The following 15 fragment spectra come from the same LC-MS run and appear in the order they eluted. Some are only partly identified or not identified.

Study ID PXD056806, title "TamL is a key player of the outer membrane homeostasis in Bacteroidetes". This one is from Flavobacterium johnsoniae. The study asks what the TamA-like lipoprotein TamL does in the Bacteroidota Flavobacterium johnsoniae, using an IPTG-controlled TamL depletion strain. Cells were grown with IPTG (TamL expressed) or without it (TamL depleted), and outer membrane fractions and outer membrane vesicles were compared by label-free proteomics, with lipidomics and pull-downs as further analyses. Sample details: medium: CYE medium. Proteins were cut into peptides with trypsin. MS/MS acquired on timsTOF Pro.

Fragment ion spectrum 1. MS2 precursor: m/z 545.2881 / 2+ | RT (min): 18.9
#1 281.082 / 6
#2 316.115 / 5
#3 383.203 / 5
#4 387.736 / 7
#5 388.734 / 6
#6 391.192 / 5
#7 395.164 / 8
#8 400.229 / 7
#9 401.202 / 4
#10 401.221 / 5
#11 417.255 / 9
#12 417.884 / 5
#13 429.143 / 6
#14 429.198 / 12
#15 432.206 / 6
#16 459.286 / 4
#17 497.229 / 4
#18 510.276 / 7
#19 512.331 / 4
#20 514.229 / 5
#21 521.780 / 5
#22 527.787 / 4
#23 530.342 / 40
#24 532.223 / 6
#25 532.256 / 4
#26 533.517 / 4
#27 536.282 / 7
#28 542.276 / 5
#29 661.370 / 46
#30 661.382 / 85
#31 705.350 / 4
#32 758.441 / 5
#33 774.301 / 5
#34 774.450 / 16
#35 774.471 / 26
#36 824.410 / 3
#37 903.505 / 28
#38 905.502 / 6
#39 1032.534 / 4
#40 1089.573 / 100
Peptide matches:
* GEELMINKR [near certain, 99%]
Bond coverage: 6 of 8; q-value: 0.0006
Assignments: {"417.255": "y3", "530.342": "y4", "661.382": "y5", "774.471": "y6", "387.736": "y6++", "903.505": "y7", "1032.534": "y8", "316.115": "b3", "429.198": "b4", "400.229": "y3-NH3", "512.331": "y4-H2O", "401.202": "a4", "536.282": "p-H2O++", "1089.573": "p"}

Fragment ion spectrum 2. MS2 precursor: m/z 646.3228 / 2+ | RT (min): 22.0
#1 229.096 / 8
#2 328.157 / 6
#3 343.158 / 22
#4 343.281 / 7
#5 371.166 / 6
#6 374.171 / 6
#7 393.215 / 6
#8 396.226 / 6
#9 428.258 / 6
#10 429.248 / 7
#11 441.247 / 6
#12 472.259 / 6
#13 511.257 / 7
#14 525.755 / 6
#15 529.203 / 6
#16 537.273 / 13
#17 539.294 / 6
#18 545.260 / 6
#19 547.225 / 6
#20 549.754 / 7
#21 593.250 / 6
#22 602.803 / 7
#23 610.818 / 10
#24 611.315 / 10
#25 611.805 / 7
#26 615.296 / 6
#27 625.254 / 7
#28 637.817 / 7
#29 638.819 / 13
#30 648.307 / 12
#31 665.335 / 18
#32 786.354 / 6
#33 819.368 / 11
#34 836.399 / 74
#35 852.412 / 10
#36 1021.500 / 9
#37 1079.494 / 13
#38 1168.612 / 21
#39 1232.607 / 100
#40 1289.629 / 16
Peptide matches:
* LN[Deamidated]NIGNQAYQR [likely, 65%]
* LNN[Deamidated]IGNQAYQR [long shot, 20%]
* other [long shot, 15%]
The peaks do not settle the modification site.
Assignments (first sequence): {"537.273": "y4", "665.335": "y5", "836.399": "y7", "343.158": "b3", "648.307": "y5-NH3", "819.368": "y7-NH3", "637.817": "p-NH3++", "371.166": "internal GNQA"}

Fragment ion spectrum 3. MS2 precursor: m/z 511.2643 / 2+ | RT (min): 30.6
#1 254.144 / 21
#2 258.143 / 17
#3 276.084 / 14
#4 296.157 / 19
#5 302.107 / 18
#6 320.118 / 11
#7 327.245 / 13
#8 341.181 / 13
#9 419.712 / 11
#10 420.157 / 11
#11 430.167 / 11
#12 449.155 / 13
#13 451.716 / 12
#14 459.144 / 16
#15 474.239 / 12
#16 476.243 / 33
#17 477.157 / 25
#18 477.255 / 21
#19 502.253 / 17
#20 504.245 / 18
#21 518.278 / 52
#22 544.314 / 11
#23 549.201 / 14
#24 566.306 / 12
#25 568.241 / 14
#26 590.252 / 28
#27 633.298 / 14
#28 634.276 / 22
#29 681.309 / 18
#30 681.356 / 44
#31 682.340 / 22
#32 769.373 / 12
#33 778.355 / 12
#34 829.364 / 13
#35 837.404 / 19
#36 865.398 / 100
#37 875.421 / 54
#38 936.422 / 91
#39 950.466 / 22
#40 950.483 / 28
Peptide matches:
* ALSS[Dehydrated]YELEK [toss-up, 45%]
* ALS[Dehydrated]SYELEK [toss-up, 45%]
* other [long shot, 10%]
The peaks do not settle the modification site.
Assignments (first sequence): {"518.278": "y4", "681.356": "y5", "837.404": "y7", "950.483": "y8", "341.181": "b4", "504.245": "b5", "633.298": "b6", "875.421": "b8", "258.143": "y2-H2O", "502.253": "p-H2O++"}

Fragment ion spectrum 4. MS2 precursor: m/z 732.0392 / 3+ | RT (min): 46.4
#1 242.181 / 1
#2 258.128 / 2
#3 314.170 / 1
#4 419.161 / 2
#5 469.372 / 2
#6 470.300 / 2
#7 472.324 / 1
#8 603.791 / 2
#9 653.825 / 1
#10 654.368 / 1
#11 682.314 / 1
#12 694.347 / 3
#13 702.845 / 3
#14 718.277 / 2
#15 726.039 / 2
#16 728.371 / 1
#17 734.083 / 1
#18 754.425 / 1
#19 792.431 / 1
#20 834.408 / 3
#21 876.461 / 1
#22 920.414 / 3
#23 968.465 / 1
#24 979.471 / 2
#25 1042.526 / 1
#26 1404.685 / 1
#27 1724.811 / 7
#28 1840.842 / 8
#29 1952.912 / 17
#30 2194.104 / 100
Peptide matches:
* LKLN[Deamidated]GTYPTHEGEVVSYGTK [likely, 65%]
* other [long shot, 35%]
Assignments: {"653.825": "y12++", "834.408": "y15++", "1724.811": "y16", "920.414": "y17++", "1952.912": "y18", "694.347": "y19+++", "242.181": "b2", "470.300": "b4", "968.465": "y18-NH3++", "726.039": "p-H2O+++", "2194.104": "p"}

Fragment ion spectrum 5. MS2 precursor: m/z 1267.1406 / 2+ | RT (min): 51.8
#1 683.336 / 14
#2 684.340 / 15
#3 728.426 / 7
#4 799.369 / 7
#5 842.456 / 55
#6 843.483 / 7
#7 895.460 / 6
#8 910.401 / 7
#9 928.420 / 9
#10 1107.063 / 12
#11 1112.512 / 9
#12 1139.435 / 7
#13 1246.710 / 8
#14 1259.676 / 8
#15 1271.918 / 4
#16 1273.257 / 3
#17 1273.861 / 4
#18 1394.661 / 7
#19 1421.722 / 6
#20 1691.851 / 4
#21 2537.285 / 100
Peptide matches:
* VKDIVTADPSLPNASVQN[Deamidated]GTQYSK [toss-up, 55%]
* other [toss-up, 45%]
Assignments: {"683.336": "y6", "1112.512": "y10", "1394.661": "y13", "1691.851": "y16", "842.456": "b8"}

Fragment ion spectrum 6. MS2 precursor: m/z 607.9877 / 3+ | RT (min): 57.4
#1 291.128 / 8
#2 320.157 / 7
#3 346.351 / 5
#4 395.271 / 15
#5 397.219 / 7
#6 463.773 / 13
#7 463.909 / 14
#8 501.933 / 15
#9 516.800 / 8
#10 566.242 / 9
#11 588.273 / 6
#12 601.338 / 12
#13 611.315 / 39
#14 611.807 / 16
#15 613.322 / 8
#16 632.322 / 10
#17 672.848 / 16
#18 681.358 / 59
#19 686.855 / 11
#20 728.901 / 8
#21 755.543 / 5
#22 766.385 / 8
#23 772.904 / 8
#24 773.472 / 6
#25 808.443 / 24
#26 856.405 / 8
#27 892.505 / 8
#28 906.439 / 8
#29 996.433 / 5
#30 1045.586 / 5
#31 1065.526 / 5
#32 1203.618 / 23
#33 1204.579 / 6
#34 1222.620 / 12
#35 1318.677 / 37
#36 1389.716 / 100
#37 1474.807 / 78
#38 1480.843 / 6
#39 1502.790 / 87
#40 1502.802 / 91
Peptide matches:
* KLGQVVEHESNPAILGM [likely, 65%]
* other [long shot, 35%]
Assignments: {"601.338": "y6", "611.315": "b11++", "1318.677": "b12", "1389.716": "b13", "1502.802": "b14", "808.443": "b15++", "1203.618": "b11-H2O", "1474.807": "a14"}

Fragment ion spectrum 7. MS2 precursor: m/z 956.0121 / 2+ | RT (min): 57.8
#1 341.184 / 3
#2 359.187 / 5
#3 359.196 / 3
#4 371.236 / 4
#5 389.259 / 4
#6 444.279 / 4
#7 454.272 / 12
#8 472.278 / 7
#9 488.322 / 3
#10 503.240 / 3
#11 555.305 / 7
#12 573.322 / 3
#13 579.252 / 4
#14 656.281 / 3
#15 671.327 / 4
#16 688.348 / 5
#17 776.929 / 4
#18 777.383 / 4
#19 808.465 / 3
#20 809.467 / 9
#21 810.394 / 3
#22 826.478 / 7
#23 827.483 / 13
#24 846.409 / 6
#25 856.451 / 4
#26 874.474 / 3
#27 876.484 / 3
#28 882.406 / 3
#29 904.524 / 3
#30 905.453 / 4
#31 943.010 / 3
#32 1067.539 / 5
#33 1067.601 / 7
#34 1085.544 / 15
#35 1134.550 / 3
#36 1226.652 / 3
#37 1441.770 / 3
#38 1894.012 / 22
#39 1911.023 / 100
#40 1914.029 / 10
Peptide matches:
* VTGTITDGT[Dehydrated]GSLPGANVQIK [long shot, 30%]
* VTGTITDGTGS[Dehydrated]LPGANVQIK [long shot, 10%]
* other [toss-up, 60%]
The peaks do not settle the modification site.
Assignments (first sequence): {"826.478": "y8", "776.929": "y16++", "359.196": "b4", "472.278": "b5", "573.322": "b6", "688.348": "b7", "1085.544": "b12", "809.467": "y8-NH3", "341.184": "b4-H2O", "454.272": "b5-H2O", "555.305": "b6-H2O", "810.394": "b9-H2O", "1067.539": "b12-H2O", "444.279": "a5", "1911.023": "p"}

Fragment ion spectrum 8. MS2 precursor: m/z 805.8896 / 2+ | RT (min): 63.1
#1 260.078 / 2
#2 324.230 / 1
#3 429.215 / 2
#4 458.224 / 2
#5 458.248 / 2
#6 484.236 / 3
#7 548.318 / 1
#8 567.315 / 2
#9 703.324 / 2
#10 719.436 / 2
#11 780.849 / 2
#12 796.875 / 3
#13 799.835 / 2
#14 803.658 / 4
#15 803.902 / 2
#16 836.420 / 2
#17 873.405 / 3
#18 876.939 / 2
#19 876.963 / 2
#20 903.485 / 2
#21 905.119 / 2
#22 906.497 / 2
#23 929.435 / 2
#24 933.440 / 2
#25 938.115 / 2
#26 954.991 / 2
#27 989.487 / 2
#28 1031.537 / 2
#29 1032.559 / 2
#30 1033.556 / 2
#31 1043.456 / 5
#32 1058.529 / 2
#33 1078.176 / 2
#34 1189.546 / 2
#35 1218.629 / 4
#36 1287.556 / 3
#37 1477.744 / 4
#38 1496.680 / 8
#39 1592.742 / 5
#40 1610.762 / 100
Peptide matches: none found

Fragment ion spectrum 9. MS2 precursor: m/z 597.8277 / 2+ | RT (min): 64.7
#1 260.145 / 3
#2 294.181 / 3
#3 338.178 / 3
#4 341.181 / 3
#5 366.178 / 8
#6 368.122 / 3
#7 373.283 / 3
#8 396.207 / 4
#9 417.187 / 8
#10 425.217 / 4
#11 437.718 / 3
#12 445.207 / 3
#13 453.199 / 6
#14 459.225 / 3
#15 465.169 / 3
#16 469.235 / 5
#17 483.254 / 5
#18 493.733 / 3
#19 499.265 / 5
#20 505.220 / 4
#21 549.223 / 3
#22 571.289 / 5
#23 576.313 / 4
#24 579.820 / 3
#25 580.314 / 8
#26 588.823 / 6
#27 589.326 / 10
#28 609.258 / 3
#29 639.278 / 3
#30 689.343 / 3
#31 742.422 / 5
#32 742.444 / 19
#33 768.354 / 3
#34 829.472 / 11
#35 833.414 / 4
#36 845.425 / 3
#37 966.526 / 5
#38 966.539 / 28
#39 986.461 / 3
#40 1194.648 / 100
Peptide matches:
* LDHSPGNTLIK [likely, 70%]
* other [long shot, 30%]
Assignments: {"373.283": "y3", "742.444": "y7", "829.472": "y8", "966.539": "y9", "366.178": "b3", "459.225": "b9-H2O++", "338.178": "a3", "588.823": "p-H2O++", "589.326": "p-NH3++", "1194.648": "p", "483.254": "internal PGNTL"}

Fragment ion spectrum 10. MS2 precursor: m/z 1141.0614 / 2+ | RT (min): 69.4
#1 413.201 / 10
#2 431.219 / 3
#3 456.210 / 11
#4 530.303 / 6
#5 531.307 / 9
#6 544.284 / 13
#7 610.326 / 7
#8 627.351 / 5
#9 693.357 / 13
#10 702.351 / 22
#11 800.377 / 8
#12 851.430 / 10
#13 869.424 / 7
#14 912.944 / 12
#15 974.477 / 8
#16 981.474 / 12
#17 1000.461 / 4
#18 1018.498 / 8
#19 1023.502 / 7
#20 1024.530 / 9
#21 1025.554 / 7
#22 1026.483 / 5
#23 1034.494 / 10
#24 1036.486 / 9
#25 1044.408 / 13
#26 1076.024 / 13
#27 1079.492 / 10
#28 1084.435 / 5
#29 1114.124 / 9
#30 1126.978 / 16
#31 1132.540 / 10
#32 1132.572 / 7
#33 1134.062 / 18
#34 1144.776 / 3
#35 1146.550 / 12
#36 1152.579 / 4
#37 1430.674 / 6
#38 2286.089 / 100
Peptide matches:
* ITESITEN[Deamidated]QLQATSAYLQNR [long shot, 30%]
* ITESITENQLQ[Deamidated]ATSAYLQNR [long shot, 25%]
* ITESITENQ[Deamidated]LQATSAYLQNR [long shot, 15%]
* other [long shot, 30%]
The peaks do not settle the modification site.
Assignments (first sequence): {"530.303": "y4", "693.357": "y5", "851.430": "y7", "1023.502": "y9", "869.424": "y15++", "431.219": "b4", "544.284": "b5", "1430.674": "b13", "1076.024": "y19-NH3++", "413.201": "b4-H2O", "1000.461": "b9-NH3", "1132.540": "p-NH3++"}

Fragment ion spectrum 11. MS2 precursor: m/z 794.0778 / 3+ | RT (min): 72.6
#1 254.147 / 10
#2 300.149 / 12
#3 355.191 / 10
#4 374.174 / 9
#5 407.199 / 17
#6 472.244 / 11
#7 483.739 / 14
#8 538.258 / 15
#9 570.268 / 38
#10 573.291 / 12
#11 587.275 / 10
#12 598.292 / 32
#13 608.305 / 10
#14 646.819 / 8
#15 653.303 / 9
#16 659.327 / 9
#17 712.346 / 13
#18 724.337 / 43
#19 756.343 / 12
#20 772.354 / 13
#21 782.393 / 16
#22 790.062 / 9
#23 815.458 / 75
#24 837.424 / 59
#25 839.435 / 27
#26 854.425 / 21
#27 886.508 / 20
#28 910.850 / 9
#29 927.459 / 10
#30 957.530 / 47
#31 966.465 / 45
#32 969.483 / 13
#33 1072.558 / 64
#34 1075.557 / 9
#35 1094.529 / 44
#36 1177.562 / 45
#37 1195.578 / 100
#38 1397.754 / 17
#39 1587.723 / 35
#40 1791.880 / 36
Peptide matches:
* RYSYPGIEQTLN[Deamidated]AANLEAAVAK [near certain, 99%]
Bond coverage: 11 of 21; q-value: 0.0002
Assignments: {"815.458": "y8", "886.508": "y9", "957.530": "y10", "1072.558": "y11", "407.199": "b3", "570.268": "b4", "724.337": "b6", "837.424": "b7", "966.465": "b8", "483.739": "b8++", "1094.529": "b9", "1195.578": "b10", "598.292": "b10++", "712.346": "b12++", "1397.754": "y14-NH3", "1177.562": "b10-H2O"}

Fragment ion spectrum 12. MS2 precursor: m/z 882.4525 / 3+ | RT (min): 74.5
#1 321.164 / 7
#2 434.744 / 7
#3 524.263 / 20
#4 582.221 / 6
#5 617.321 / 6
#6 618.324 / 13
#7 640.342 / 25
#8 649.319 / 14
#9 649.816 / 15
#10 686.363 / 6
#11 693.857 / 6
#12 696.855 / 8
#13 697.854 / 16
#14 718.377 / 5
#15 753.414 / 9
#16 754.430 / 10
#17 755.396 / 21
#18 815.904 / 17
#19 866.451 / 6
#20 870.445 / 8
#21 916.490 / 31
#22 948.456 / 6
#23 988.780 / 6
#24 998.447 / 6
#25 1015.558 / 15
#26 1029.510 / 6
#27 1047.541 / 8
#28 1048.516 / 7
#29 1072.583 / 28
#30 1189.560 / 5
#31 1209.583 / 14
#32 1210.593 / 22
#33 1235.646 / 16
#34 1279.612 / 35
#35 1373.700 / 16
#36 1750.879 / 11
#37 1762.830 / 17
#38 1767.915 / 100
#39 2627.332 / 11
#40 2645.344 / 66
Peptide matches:
* VARPFDPTYYSLYGVYLQDHIK [very likely, 90%]
Bond coverage: 10 of 21; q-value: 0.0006
Assignments: {"640.342": "y5", "753.414": "y6", "916.490": "y7", "1015.558": "y8", "1072.583": "y9", "1235.646": "y10", "618.324": "y10++", "718.377": "y12++", "686.363": "b6", "1047.541": "b9", "524.263": "b9++", "1210.593": "b10", "649.319": "b11++", "815.904": "b14++", "866.451": "b8-H2O", "1029.510": "b9-H2O", "1279.612": "b11-H2O", "696.855": "b12-H2O++", "2645.344": "p", "649.816": "b11++ isotope"}

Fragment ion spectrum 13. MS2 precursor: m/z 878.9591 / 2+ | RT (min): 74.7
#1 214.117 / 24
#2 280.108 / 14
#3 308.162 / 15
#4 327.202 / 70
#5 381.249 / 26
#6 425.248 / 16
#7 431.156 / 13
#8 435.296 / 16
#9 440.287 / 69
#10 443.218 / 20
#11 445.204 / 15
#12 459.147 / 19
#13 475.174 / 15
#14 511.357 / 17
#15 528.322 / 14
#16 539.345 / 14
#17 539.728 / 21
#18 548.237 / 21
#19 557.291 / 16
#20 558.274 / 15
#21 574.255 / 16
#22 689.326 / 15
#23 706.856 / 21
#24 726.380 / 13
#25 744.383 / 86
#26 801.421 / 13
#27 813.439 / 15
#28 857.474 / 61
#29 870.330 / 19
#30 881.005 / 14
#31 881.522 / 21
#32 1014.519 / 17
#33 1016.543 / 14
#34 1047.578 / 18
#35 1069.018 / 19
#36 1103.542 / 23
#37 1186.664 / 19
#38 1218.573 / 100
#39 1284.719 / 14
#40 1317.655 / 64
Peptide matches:
* NVILVDDMIDTGGT[Dehydrated]LAK [likely, 70%]
* NVILVDDMIDT[Dehydrated]GGTLAK [long shot, 10%]
* other [long shot, 20%]
The peaks do not settle the modification site.
Assignments (first sequence): {"528.322": "y6", "744.383": "y8", "857.474": "y9", "1103.542": "y11", "1218.573": "y12", "1317.655": "y13", "214.117": "b2", "327.202": "b3", "440.287": "b4", "539.345": "b5", "726.380": "y8-H2O", "706.856": "y14-H2O++", "813.439": "y16-NH3++", "511.357": "a5"}

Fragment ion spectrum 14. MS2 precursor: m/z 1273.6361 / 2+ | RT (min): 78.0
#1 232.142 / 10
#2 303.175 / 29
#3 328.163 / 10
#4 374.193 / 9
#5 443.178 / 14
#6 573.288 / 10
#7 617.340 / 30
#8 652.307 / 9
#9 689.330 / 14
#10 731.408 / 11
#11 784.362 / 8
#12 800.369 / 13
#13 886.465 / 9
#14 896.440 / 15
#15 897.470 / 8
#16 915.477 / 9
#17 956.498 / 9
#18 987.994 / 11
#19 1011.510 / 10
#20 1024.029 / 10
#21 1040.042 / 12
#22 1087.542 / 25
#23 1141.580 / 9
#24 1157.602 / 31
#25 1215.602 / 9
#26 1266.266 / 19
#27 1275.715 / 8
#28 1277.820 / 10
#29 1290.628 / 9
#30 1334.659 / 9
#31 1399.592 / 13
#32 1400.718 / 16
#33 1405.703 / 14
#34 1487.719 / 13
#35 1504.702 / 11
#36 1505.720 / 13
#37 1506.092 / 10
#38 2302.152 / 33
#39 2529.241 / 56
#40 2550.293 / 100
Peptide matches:
* MLQAGANNLLDFTDPSQISNLAGR [very likely, 90%]
Bond coverage: 10 of 23; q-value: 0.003
Assignments: {"232.142": "y2", "303.175": "y3", "617.340": "y6", "1157.602": "y11", "1405.703": "y13", "987.994": "y18++", "1087.542": "y21++", "2302.152": "y22", "800.369": "b8", "1141.580": "b11", "1504.702": "b14", "896.440": "b9-NH3", "328.163": "internal QAGA"}

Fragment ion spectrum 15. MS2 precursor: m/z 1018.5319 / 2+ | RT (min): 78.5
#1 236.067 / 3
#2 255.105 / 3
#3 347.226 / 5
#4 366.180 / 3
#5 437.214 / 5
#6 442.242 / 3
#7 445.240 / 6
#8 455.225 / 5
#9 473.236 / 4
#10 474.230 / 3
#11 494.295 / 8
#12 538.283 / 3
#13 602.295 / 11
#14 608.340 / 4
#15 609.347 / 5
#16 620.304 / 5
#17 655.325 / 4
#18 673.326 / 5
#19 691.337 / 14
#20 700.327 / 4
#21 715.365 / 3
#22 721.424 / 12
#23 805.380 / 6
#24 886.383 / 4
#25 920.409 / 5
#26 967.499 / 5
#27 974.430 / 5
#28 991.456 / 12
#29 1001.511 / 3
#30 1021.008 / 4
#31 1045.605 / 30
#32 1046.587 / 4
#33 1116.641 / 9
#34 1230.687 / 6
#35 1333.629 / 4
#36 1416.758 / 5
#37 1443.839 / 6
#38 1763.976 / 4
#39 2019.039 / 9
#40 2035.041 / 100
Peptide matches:
* GGSASIFAN[Deamidated]NAPGGIINFISK [very likely, 85%]
* GGSASIFANN[Deamidated]APGGIINFISK [long shot, 15%]
The peaks do not settle the modification site.
Bond coverage: 10 of 20; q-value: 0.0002
Assignments (first sequence): {"347.226": "y3", "494.295": "y4", "608.340": "y5", "721.424": "y6", "1045.605": "y10", "1116.641": "y11", "1230.687": "y12", "1416.758": "y14", "473.236": "b6", "620.304": "b7", "691.337": "b8", "920.409": "b10", "991.456": "b11", "255.105": "b4-H2O", "455.225": "b6-H2O", "602.295": "b7-H2O", "673.326": "b8-H2O", "974.430": "b11-NH3", "445.240": "a6"}